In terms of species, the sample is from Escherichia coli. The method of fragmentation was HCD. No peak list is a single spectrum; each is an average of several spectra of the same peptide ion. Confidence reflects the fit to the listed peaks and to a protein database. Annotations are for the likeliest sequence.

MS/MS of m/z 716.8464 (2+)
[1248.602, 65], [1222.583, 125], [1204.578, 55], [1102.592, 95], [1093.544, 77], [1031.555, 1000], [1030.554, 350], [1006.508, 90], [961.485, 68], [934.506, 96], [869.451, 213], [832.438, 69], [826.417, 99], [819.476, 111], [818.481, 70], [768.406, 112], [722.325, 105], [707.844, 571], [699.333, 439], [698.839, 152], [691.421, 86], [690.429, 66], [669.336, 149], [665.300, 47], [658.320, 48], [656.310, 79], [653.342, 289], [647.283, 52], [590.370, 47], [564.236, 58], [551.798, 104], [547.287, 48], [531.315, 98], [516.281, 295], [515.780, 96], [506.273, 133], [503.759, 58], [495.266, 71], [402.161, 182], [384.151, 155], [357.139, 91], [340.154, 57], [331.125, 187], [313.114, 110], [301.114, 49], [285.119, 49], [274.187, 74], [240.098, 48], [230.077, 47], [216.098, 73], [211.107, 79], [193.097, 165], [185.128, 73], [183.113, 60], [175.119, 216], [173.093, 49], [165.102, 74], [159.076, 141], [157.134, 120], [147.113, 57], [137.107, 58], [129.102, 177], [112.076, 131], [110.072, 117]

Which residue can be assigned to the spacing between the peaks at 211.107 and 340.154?
Difference 129.047, in line with glutamate (E) (residue mass 129.043).

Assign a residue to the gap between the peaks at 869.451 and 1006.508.
Here the gap is 137.057, a match for histidine (H) with its residue mass of 137.059.

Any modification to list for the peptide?
Modified: yes (acetylation on the N-terminus).

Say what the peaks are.
175.119 → y1
506.273 → y4
669.336 → y5
768.406 → y6
869.451 → y7
1006.508 → y8
503.759 → y8^2
1093.544 → y9
1222.583 → y10
211.107 → b2
340.154 → b3
564.236 → b5
665.300 → b6
1204.578 → y10-18
193.097 → b2-18
647.283 → b6-18
112.076 → a1
183.113 → a2
707.844 → precursor-18^2
110.072 → immonium H

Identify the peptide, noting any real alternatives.
[Acetyl]-PAESHTVYPAYR - 99%

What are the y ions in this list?
y1, y4, y5, y6, y7, y8, y9 and y10.

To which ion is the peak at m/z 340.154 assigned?
m/z 340.154 = b3; the first 3 residues (PAE), charge 1+.

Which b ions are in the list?
b2, b3, b5 and b6.